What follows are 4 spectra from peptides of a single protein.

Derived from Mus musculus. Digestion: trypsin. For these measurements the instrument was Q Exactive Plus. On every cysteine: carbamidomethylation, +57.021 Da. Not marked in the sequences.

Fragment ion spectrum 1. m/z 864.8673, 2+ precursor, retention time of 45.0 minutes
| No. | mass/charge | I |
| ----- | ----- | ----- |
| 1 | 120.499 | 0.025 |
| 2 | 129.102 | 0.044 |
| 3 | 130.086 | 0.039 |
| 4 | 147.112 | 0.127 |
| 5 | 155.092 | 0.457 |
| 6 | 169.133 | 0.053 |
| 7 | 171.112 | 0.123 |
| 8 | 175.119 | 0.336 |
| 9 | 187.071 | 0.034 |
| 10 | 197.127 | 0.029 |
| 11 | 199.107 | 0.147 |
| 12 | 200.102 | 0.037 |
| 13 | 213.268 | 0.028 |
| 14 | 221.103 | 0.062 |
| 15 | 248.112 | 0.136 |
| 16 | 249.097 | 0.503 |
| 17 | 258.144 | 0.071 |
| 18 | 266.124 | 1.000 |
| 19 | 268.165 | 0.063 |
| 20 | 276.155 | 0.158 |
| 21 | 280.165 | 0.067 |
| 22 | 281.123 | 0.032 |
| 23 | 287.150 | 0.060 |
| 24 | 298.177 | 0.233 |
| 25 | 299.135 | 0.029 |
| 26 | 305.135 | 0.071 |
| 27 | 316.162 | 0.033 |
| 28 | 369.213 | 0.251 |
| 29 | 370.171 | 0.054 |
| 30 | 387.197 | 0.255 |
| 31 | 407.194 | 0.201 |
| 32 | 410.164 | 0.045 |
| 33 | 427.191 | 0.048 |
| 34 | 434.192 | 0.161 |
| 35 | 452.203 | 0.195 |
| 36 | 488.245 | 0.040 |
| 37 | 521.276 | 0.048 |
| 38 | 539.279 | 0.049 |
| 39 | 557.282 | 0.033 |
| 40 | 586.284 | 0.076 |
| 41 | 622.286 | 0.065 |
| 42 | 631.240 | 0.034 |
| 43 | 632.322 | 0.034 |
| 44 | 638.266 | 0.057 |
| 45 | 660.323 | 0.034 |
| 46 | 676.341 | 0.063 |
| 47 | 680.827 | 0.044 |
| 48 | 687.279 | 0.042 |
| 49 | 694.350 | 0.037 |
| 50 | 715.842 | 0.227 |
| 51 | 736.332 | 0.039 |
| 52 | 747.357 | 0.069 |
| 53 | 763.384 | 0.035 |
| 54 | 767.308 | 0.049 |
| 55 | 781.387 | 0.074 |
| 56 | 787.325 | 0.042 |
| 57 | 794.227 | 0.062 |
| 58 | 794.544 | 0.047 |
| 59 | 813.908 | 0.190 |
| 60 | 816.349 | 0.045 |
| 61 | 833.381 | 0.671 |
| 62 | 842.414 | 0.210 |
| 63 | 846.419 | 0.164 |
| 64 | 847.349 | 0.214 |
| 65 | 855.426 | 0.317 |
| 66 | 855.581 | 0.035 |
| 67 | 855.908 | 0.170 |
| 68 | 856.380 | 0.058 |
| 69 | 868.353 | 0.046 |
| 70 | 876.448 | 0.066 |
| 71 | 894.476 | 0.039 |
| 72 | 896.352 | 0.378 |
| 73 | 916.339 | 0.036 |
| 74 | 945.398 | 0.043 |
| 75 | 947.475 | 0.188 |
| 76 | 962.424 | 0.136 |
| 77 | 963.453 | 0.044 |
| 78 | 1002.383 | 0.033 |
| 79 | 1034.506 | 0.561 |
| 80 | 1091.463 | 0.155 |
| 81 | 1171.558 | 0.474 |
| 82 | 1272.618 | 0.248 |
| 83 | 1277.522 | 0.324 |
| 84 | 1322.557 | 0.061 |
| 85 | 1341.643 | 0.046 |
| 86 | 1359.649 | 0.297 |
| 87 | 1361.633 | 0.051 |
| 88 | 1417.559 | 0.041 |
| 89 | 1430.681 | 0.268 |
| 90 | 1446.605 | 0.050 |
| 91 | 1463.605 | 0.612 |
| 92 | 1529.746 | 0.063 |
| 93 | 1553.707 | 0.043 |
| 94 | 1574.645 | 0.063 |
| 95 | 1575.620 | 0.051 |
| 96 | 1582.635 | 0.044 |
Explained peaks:
ion	m/z
b2+	266.12
y7+	833.38
y12+	1463.61
b2-NH3+	249.10
b7+	896.35
y11+	1277.52
y3+	407.19
b3+	452.20
b3-H2O+	434.19
y2+	276.16
y9+	1091.46
b2-H2O+	248.11
y8+	962.42
y1+	147.11
y2-H2O+	258.14
y5+	622.29
y13-NH3+	1574.65
b5+	638.27
b6+	767.31
internal PNSQ	427.19
a7+	868.35
y7-NH3+	816.35
y1-H2O+	129.10
y8-NH3+	945.40
y13-H2O++	787.33
internal PNSQME	687.28
y1-NH3+	130.09
y6+	736.33
internal GE	187.07
internal PNS-H2O	281.12
internal PNS	299.14
Assignment: HQWGEEEPNSQMEK
Estimated probability: 99%
Likely also present: TPVASTHSISSATTPDR (2+), giving y1+ 175.12, b2+ 199.11, b3+ 298.18, b4+ 369.21, y3+ 387.20, y4+ 488.25, b7+ 694.35, y7+ 747.36, b8+ 781.39, y9+ 947.48, y10+ 1034.51, y12+ 1272.62, y13+ 1359.65, y14+ 1430.68, y15+ 1529.75

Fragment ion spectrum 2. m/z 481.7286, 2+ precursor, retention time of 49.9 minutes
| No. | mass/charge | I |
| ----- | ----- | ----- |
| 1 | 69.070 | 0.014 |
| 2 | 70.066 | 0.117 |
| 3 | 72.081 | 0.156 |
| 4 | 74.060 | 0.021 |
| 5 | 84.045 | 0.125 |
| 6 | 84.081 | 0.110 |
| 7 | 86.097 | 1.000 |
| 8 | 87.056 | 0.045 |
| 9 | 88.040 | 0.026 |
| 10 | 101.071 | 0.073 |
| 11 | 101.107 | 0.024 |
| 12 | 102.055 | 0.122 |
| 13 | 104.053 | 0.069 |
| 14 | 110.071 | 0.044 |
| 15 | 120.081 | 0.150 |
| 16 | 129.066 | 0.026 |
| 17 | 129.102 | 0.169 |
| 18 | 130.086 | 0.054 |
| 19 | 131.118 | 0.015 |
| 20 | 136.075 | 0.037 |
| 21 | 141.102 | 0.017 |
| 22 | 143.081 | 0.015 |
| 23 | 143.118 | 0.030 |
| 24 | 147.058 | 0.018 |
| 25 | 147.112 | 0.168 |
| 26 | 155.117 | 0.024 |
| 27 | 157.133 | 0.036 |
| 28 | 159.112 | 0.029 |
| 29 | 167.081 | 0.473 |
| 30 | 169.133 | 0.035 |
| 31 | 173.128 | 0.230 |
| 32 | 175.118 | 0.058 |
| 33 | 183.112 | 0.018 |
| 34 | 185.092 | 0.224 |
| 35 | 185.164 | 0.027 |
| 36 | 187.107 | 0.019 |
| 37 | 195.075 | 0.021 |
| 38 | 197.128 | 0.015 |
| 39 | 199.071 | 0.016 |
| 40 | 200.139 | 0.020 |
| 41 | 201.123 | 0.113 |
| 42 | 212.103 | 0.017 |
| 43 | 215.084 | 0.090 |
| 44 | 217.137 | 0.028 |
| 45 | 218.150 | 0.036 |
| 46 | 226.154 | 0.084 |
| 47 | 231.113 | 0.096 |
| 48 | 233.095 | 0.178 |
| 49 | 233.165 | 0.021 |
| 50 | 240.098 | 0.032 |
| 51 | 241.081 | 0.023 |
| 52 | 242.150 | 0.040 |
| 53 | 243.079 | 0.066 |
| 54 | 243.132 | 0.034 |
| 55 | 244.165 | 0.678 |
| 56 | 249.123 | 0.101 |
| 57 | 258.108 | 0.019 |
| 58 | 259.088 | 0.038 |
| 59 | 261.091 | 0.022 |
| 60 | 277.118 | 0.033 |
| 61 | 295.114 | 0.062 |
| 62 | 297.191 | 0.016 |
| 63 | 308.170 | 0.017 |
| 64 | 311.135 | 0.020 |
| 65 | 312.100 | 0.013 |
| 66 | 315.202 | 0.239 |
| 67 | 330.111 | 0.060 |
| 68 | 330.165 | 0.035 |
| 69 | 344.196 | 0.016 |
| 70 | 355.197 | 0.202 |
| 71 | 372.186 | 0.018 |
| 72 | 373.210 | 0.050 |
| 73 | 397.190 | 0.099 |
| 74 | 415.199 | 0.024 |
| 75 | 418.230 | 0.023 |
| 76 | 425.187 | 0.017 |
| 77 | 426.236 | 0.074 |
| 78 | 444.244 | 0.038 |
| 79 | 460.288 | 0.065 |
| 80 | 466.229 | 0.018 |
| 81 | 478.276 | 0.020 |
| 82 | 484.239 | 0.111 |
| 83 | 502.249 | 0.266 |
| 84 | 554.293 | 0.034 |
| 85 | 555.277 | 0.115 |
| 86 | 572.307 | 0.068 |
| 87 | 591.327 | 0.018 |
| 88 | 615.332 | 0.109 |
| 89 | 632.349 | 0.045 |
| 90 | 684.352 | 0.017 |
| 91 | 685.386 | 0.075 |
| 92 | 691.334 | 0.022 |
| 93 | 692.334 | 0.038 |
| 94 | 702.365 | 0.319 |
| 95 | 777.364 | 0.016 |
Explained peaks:
ion	m/z
L/I immonium	86.10
y2+	244.17
y6+	702.37
y4+	502.25
internal SL-CO	173.13
y3-H2O+	355.20
a2+	233.10
y1-H2O+	129.10
y1+	147.11
E-H2O immonium	84.05
a1+	102.06
P immonium	70.07
internal SL	201.12
y4-H2O+	484.24
K-NH3 immonium	84.08
y5+	615.33
y2-H2O+	226.15
M immonium	104.05
b2-H2O+	243.08
b3-H2O+	330.11
y1-NH3+	130.09
y3+	373.21
internal SLE	330.17
internal LE	243.13
K immonium	101.11
b2+	261.09
internal SL-H2O	183.11
y5++	308.17
y6-H2O+	684.35
Assignment: EMSLEEPK
Estimated probability: 99%

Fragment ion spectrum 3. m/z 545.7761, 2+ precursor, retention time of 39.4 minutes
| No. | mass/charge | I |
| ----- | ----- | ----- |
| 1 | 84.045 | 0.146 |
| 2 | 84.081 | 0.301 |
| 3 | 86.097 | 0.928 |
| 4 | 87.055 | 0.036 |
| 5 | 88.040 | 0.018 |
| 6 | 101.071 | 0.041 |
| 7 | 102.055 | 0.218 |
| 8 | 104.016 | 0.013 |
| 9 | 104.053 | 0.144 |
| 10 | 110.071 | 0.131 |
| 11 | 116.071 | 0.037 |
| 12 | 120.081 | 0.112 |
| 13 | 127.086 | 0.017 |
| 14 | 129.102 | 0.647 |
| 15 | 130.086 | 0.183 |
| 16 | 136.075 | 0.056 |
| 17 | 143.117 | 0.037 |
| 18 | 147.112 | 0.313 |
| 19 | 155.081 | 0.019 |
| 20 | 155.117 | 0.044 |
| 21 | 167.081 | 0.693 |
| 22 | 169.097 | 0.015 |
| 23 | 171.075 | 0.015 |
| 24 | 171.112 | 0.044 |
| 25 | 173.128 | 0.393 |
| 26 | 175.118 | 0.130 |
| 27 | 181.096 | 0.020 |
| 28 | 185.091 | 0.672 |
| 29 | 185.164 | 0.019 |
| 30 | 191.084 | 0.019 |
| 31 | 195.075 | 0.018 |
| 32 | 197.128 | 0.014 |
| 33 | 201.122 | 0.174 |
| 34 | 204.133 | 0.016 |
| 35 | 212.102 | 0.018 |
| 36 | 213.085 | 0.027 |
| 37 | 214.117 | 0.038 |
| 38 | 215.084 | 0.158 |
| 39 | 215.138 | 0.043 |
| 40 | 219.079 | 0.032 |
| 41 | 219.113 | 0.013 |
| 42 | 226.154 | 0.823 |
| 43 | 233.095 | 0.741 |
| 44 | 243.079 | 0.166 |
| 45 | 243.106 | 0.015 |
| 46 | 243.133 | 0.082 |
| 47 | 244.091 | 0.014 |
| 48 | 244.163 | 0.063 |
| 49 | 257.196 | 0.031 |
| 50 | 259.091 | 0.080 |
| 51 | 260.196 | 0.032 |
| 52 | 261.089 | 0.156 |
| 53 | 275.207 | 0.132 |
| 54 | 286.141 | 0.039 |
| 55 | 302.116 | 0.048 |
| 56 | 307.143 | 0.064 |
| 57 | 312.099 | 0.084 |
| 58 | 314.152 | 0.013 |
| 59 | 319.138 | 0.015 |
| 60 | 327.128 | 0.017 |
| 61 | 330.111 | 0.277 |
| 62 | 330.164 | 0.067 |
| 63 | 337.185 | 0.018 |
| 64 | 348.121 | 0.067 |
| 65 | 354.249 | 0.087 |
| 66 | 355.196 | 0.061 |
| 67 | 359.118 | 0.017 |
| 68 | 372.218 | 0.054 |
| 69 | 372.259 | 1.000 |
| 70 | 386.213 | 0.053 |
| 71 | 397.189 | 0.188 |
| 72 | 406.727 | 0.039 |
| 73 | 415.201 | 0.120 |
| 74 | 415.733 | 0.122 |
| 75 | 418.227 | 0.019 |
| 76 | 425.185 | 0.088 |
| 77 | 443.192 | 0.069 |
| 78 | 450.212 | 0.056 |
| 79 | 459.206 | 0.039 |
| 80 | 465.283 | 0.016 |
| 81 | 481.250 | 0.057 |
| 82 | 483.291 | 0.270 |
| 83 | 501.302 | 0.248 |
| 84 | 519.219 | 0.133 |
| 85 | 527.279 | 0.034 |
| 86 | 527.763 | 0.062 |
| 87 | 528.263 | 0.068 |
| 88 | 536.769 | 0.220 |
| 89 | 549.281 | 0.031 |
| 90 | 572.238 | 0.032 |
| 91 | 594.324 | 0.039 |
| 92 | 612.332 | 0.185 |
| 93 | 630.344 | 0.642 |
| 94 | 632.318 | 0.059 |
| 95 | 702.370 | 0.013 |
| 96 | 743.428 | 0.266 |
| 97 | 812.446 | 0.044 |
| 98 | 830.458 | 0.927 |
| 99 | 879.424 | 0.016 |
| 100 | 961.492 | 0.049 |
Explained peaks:
ion	m/z
y3+	372.26
L/I immonium	86.10
y7+	830.46
internal PK	226.15
a2+	233.10
y1-H2O+	129.10
y5+	630.34
internal SL-CO	173.13
y1+	147.11
K-NH3 immonium	84.08
b3-H2O+	330.11
y4-H2O+	483.29
y6+	743.43
y4+	501.30
p-H2O++	536.77
a1+	102.06
y5-H2O+	612.33
y1-NH3+	130.09
internal SL	201.12
b2-H2O+	243.08
b2+	261.09
E-H2O immonium	84.05
M immonium	104.05
y2+	275.21
y7++	415.73
y3-H2O+	354.25
internal LE	243.13
internal EE	259.09
b4-H2O+	443.19
internal SLE	330.16
b3+	348.12
internal EPK	355.20
y8++	481.25
y6++	372.22
y8+	961.49
y7-H2O+	812.45
internal LE-CO	215.14
internal SLEE	459.21
y7-H2O++	406.73
internal MS	219.08
b5-H2O+	572.24
y2-H2O+	257.20
internal MS-CO	191.08
internal EPK-H2O	337.19
Assignment: EMSLEEPKK
Estimated probability: 99%

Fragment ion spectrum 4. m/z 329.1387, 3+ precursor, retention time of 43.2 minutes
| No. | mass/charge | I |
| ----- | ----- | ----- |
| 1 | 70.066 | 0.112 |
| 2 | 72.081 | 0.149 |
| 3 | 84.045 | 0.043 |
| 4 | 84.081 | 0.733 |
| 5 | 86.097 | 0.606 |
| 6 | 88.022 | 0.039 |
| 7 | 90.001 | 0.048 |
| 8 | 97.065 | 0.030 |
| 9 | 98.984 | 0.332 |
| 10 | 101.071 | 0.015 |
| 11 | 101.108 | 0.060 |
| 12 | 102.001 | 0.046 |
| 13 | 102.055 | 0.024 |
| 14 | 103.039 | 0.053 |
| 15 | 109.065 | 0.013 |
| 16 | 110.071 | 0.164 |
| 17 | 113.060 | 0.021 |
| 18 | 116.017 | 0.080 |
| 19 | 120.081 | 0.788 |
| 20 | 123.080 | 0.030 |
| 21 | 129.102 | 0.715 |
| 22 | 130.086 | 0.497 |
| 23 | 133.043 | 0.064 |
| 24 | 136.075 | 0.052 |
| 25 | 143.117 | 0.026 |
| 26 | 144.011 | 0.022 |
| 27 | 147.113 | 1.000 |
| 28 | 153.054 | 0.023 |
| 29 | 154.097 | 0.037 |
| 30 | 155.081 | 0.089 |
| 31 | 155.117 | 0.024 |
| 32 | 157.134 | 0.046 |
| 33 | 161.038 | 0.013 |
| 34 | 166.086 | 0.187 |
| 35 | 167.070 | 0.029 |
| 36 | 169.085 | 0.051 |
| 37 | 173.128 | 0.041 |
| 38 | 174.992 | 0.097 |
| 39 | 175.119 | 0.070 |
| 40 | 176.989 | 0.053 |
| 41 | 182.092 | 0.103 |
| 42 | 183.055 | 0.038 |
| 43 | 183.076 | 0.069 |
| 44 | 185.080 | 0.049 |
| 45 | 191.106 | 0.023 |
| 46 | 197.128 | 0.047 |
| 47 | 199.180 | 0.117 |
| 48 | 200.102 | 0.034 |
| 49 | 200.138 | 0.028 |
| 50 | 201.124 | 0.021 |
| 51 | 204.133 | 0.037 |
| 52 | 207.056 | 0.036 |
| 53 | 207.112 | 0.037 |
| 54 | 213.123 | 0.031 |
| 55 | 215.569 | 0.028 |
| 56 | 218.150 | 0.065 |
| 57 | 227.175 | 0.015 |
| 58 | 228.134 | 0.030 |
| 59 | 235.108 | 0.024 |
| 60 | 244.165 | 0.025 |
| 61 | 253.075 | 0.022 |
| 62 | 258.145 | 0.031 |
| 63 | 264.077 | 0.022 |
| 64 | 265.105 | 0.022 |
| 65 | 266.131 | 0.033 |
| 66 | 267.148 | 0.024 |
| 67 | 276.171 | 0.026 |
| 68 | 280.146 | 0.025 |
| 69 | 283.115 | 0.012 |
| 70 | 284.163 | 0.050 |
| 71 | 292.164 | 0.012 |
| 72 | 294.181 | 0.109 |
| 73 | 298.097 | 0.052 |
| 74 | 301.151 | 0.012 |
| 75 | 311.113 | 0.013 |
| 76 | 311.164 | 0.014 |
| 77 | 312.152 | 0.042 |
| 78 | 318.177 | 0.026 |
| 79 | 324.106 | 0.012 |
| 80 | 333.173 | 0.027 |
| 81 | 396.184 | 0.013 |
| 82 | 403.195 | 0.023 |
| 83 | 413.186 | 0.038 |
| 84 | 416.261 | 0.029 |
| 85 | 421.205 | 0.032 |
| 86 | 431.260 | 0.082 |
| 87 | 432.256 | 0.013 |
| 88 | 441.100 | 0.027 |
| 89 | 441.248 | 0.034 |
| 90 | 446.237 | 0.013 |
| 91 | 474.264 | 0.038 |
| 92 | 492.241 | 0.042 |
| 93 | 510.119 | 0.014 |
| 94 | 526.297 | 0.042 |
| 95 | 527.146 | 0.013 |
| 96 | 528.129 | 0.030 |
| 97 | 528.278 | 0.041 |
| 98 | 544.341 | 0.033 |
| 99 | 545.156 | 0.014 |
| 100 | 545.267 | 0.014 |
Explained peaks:
ion	m/z
y1+	147.11
F immonium	120.08
K-NH3 immonium	84.08
y1-H2O+	129.10
y1-NH3+	130.09
H immonium	110.07
y2+	294.18
a1+	133.04
K immonium	101.11
y4+	528.28
y6++	413.19
y3+	441.25
y5++	333.17
y2-H2O+	276.17
b4-H2O++	264.08
b4+	545.16
b4-H2O+	527.15
Assignment: CCHSFFK
Estimated probability: 99%

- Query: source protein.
  Pre-mRNA-splicing factor SLU7 (Slu7, Q8BHJ9).

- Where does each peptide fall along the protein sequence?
  EMSLEEPK (19-26), EMSLEEPKK (19-27), HQWGEEEPNSQMEK (218-231), CCHSFFK (445-451).

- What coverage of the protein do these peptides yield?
  5% (30 of 585 residues).